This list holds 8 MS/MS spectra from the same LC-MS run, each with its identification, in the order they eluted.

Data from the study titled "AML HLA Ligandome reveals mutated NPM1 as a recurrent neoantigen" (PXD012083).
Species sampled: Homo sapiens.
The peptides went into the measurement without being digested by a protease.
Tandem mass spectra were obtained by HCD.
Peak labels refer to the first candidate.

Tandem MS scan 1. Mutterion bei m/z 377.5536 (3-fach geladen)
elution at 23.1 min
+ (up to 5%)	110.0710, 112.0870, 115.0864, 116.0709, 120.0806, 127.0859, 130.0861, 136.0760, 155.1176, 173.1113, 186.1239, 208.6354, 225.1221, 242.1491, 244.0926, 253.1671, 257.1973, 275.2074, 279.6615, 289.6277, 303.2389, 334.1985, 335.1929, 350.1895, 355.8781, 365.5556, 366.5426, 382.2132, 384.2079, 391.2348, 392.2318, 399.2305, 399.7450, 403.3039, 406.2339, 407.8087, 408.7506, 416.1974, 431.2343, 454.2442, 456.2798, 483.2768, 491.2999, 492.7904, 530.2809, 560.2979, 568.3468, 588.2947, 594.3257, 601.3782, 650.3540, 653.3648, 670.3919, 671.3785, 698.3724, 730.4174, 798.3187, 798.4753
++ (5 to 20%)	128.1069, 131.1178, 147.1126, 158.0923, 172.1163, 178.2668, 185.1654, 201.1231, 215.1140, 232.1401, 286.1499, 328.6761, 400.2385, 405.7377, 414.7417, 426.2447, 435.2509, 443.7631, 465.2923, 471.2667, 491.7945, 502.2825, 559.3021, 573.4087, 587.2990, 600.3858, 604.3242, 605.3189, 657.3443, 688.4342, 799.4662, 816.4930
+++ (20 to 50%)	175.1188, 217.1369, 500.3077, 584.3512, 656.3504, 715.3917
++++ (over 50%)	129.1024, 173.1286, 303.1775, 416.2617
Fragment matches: 175.1188 y1 +R | 232.1401 y2 +G | 303.1775 y3 +A | 416.2617 y4 +I | 208.6354 y4++ | 601.3782 y6 +GK | 730.4174 y7 +E | 443.7631 y8++ +R | 500.3077 y9++ +I | 201.1231 b3++ +MIR | 530.2809 b4 +E | 587.2990 b5 +G | 715.3917 b6 +K | 414.7417 b7++ +I | 158.0923 y1-NH3 | 215.1140 y2-NH3 | 286.1499 y3-NH3 | 399.2305 y4-NH3 | 584.3512 y6-NH3 | 435.2509 y8-NH3++ | 491.2999 y9-H2O++ | 491.7945 y9-NH3++ | 384.2079 b3-NH3 | 698.3724 b6-NH3 | 405.7377 b7-H2O++ | 406.2339 b7-NH3++ | 217.1369 a2 | 502.2825 a4 | 559.3021 a5 | 186.1239 internal-GK | 242.1491 internal-IAG | 471.2667 internal-REGK | 112.0870 R-NH3 immonium
Proposed sequence: MIREGKIAGR - 99%
Modifications: none; Share of listed intensity explained: 53%; Protein: RuvB-like 2 (RUVBL2, Q9Y230); Order not fixed by the main ion series: none

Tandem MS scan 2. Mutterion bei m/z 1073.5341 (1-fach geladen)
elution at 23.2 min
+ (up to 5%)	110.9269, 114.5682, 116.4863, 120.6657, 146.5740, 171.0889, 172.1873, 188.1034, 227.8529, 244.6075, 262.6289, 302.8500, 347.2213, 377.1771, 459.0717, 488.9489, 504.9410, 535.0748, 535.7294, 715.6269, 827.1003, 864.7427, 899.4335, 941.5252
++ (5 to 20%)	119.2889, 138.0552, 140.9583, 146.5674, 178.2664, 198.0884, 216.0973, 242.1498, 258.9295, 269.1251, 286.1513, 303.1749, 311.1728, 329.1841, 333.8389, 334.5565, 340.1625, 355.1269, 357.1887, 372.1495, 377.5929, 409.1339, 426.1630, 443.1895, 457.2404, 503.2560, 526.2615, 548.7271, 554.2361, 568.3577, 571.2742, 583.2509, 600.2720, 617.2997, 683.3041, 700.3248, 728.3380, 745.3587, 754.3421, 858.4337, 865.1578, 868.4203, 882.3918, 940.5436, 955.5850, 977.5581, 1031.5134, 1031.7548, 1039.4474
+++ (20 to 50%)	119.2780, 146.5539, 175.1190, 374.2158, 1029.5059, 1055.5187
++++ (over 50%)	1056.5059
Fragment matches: 175.1190 y1 +R | 303.1749 y2 +Q | 374.2158 y3 +A | 503.2560 y4 +E | 617.2997 y5 +N | 745.3587 y6 +Q | 858.4337 y7 +I | 216.0973 b2 +NT | 329.1841 b3 +I | 457.2404 b4 +Q | 571.2742 b5 +N | 700.3248 b6 +E | 899.4335 b8 +AQ | 600.2720 y5-NH3 | 728.3380 y6-NH3 | 683.3041 b6-NH3 | 754.3421 b7-NH3 | 882.3918 b8-NH3 | 188.1034 a2 | 1055.5187 prec-H2O | 1056.5059 prec-NH3 | 242.1498 internal-IQ | 372.1495 internal-QNE | 443.1895 internal-QNEA
Proposed sequence: NTIQNEAQR - 99%
Modifications: none; Share of listed intensity explained: 48%; Protein: Centrosomal protein 15 (CEP15, Q9HBI5); Order not fixed by the main ion series: N1-T2

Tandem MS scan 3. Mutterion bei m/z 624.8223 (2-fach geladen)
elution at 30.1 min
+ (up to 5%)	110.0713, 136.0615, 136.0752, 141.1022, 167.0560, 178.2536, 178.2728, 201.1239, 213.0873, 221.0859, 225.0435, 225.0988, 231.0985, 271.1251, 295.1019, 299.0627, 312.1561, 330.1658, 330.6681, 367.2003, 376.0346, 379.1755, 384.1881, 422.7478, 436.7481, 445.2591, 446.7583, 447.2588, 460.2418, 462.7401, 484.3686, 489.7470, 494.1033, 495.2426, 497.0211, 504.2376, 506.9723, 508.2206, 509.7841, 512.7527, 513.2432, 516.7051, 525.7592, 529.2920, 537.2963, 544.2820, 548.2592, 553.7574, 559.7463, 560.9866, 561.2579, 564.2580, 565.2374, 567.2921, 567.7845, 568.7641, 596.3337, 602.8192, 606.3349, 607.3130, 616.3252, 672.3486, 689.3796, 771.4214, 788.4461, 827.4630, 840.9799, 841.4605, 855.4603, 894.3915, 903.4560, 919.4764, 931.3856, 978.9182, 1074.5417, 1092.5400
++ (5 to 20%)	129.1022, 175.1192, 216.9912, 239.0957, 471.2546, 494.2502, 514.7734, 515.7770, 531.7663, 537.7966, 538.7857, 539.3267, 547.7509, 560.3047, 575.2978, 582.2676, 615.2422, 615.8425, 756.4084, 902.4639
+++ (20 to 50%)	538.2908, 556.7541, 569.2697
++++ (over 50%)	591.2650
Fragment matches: 175.1192 y1 +R | 689.3796 y5 | 788.4461 y6 +V | 919.4764 y7 +M | 460.2418 y7++ | 509.7841 y8++ +V | 560.3047 y9++ +T | 231.0985 b2 +ET | 330.1658 b3 +V | 1074.5417 b9 | 544.2820 y4-NH3 | 672.3486 y5-NH3 | 771.4214 y6-NH3 | 902.4639 y7-NH3 | 213.0873 b2-H2O | 312.1561 b3-H2O
Proposed sequence: ETVMVQETRR - 90%
Modifications: none; Share of listed intensity explained: 11%; Protein: Retinoblastoma-like protein 1 (RBL1, P28749); Order not fixed by the main ion series: Q6-R9

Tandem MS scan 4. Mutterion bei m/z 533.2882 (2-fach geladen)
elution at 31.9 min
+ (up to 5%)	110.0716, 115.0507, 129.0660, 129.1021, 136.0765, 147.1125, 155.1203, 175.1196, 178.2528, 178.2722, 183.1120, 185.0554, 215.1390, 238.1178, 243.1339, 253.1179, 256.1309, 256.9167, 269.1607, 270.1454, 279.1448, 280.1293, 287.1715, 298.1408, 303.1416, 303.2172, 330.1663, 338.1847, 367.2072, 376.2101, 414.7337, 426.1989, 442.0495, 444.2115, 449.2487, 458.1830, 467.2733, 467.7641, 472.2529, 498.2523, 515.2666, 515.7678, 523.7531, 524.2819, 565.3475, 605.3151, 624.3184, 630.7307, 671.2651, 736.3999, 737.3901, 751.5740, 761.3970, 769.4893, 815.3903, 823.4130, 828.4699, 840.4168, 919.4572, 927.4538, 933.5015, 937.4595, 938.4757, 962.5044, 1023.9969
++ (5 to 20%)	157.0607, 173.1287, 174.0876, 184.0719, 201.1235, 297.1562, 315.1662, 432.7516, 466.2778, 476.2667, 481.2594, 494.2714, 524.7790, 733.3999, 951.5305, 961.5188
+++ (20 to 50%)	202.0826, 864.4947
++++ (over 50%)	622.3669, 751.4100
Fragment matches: 147.1125 y1 +K | 303.2172 y2 +R | 466.2778 y3 +Y | 565.3475 y4 +V | 622.3669 y5 +G | 751.4100 y6 +E | 376.2101 y6++ | 864.4947 y7 +I | 432.7516 y7++ | 951.5305 y8 +S | 476.2667 y8++ | 202.0826 b2 +NS | 315.1662 b3 +I | 444.2115 b4 +E | 919.4572 b8 | 129.1021 y1-H2O | 449.2487 y3-NH3 | 733.3999 y6-H2O | 367.2072 y6-H2O++ | 184.0719 b2-H2O | 185.0554 b2-NH3 | 297.1562 b3-H2O | 298.1408 b3-NH3 | 426.1989 b4-H2O | 174.0876 a2 | 287.1715 a3 | 524.2819 prec-H2O++ | 524.7790 prec-NH3++ | 173.1287 internal-SI-CO | 183.1120 internal-SI-H2O | 201.1235 internal-SI | 215.1390 internal-IE-CO | 243.1339 internal-IE | 330.1663 internal-SIE | 136.0765 Y immonium
Proposed sequence: NSIEGVYRK - 99%
Modifications: none; Share of listed intensity explained: 78%; Protein: Anaphase-promoting complex subunit 5 (ANAPC5, Q9UJX4); Order not fixed by the main ion series: none

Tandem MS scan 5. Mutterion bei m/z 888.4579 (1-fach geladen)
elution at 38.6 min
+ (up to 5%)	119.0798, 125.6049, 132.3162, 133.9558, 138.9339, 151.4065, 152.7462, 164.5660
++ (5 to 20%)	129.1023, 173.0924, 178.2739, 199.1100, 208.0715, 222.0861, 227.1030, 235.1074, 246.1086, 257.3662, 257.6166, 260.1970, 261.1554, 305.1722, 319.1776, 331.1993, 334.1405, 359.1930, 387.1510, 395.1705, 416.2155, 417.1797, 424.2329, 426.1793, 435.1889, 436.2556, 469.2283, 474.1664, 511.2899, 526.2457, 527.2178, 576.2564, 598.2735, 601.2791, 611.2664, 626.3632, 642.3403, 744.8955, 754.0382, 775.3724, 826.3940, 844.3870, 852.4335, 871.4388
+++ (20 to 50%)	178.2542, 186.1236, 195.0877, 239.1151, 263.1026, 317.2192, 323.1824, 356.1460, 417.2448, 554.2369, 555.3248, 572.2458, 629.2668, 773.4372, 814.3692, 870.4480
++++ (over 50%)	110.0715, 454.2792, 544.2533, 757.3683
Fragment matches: 260.1970 y2 +KL | 317.2192 y3 +G | 454.2792 y4 +H | 555.3248 y5 +T | 626.3632 y6 +A | 773.4372 y7 +F | 263.1026 b2 +DF | 334.1405 b3 +A | 435.1889 b4 +T | 572.2458 b5 +H | 629.2668 b6 +G | 757.3683 b7 +K | 417.1797 b4-H2O | 554.2369 b5-H2O | 611.2664 b6-H2O | 235.1074 a2 | 544.2533 a5 | 870.4480 prec-H2O | 871.4388 prec-NH3 | 173.0924 internal-AT | 186.1236 internal-GK | 195.0877 internal-HG | 239.1151 internal-TH | 323.1824 internal-HGK | 424.2329 internal-THGK | 110.0715 H immonium
Proposed sequence: DFATHGKL - 99%
Modifications: none; Share of listed intensity explained: 65%; Protein: [F-actin]-monooxygenase MICAL1 (MICAL1, Q8TDZ2); Order not fixed by the main ion series: none

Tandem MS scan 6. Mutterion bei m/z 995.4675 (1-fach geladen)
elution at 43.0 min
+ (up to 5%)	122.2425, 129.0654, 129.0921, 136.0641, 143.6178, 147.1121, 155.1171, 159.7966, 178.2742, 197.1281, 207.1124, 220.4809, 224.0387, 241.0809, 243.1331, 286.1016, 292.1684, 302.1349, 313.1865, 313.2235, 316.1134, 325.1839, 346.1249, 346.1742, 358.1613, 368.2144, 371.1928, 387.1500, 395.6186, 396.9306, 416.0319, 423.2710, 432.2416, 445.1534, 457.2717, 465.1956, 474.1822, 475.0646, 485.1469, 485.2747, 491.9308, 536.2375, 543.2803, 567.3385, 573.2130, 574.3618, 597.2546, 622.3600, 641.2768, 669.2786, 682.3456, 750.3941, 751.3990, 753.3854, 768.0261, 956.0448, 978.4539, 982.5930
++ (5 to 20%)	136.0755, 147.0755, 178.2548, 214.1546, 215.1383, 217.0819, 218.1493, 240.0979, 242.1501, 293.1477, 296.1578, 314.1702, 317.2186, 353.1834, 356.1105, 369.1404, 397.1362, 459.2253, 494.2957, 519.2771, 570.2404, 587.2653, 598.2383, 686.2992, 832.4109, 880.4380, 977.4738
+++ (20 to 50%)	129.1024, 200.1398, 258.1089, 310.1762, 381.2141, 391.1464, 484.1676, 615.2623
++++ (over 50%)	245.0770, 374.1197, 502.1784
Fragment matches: 310.1762 y2 +KY | 381.2141 y3 +A | 494.2957 y4 +I | 622.3600 y5 +Q | 751.3990 y6 +E | 880.4380 y7 +E | 245.0770 b2 +DE | 374.1197 b3 +E | 502.1784 b4 +Q | 615.2623 b5 +I | 686.2992 b6 +A | 292.1684 y2-H2O | 484.1676 b4-H2O | 485.1469 b4-NH3 | 597.2546 b5-H2O | 598.2383 b5-NH3 | 669.2786 b6-NH3 | 217.0819 a2 | 346.1249 a3 | 474.1822 a4 | 587.2653 a5 | 200.1398 internal-AK | 214.1546 internal-QI-CO | 240.0979 internal-EQ-H2O | 242.1501 internal-QI | 258.1089 internal-EQ | 313.1865 internal-QIA | 313.2235 internal-IAK | 353.1834 internal-EQI-H2O | 369.1404 internal-EEQ-H2O | 371.1928 internal-EQI | 387.1500 internal-EEQ | 136.0755 Y immonium
Proposed sequence: DEEQIAKY - 99%
Modifications: none; Share of listed intensity explained: 63%; Protein: ESF1 homolog (ESF1, Q9H501); Order not fixed by the main ion series: K7-Y8
Probable second peptide in the scan: EIAYSDVAK, 1+, precursor 995.50. Ions: 147.1121 y1 | 218.1493 y2 | 243.1331 b2 | 314.1702 b3 | 317.2186 y3 | 519.2771 y5 | 682.3456 y6

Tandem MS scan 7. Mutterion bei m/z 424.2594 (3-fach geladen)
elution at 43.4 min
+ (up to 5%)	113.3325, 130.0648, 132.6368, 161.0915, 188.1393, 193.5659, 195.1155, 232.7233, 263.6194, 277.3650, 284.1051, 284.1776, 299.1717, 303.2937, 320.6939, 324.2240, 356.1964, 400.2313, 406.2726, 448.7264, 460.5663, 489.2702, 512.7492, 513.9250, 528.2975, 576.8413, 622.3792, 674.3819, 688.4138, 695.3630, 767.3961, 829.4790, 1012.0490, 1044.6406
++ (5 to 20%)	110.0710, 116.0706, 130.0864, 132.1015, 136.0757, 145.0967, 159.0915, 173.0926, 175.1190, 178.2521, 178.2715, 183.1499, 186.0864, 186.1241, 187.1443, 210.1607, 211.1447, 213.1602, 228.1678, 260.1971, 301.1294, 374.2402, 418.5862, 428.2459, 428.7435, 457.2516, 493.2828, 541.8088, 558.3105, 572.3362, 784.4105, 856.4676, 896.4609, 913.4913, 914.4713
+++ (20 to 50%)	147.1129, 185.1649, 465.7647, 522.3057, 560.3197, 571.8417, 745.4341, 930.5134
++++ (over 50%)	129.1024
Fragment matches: 147.1129 y1 +K | 260.1971 y2 +L | 374.2402 y3 +N | 560.3197 y4 +W | 688.4138 y5 +K | 745.4341 y6 +G | 930.5134 y8 +GQ | 465.7647 y8++ | 522.3057 y9++ +L | 571.8417 y10++ +V | 228.1678 b2 +KV | 129.1024 y1-H2O | 130.0864 y1-NH3 | 856.4676 y7-NH3 | 428.7435 y7-NH3++ | 913.4913 y8-NH3 | 457.2516 y8-NH3++ | 210.1607 b2-H2O | 211.1447 b2-NH3 | 324.2240 b3-NH3 | 418.5862 prec-NH3+++ | 185.1649 internal-VL-CO | 186.0864 internal-GQ | 186.1241 internal-GK | 213.1602 internal-VL | 299.1717 internal-LGQ | 301.1294 internal-WN | 159.0915 W immonium
Proposed sequence: KVLGQGKWNLK - 99%
Modifications: none; Share of listed intensity explained: 63%; Protein: G2/mitotic-specific cyclin-B2 (CCNB2, O95067); Order not fixed by the main ion series: G4-Q5

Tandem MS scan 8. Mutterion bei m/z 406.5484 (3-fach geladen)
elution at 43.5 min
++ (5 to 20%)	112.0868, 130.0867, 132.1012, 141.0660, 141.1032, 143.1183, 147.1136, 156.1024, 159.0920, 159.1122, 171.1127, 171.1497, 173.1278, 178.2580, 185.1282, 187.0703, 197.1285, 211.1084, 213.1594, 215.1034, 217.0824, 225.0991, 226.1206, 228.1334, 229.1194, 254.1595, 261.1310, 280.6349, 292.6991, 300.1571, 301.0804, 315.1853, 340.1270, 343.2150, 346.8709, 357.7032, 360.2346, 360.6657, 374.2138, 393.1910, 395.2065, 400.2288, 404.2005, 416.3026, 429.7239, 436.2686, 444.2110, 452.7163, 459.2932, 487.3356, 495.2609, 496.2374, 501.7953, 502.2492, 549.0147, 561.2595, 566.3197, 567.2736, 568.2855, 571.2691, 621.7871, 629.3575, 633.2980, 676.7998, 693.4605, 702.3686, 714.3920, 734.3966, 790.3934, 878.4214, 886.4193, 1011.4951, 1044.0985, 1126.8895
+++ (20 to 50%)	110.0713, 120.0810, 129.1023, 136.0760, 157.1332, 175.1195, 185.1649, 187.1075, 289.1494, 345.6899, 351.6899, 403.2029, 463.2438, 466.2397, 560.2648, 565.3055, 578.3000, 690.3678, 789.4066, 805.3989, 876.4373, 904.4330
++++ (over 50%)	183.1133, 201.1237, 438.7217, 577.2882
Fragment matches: 175.1195 y1 +R | 360.2346 y3 +KG | 463.2438 y4 +C | 577.2882 y5 +N | 289.1494 y5++ | 690.3678 y6 +I | 345.6899 y6++ | 805.3989 y7 +D | 403.2029 y7++ | 876.4373 y8 +A | 438.7217 y8++ | 495.2609 y9++ +I | 229.1194 b2 +EV | 343.2150 y3-NH3 | 560.2648 y5-NH3 | 280.6349 y5-NH3++ | 211.1084 b2-H2O | 201.1237 a2 | 300.1571 internal-IAD | 112.0868 R-NH3 immonium
Proposed sequence: EVIADINCKGR - 99%
Modifications: none; Share of listed intensity explained: 38%; Protein: Oxysterol-binding protein-related protein 1 (OSBPL1A, Q9BXW6); Order not fixed by the main ion series: E1-V2, K9-G10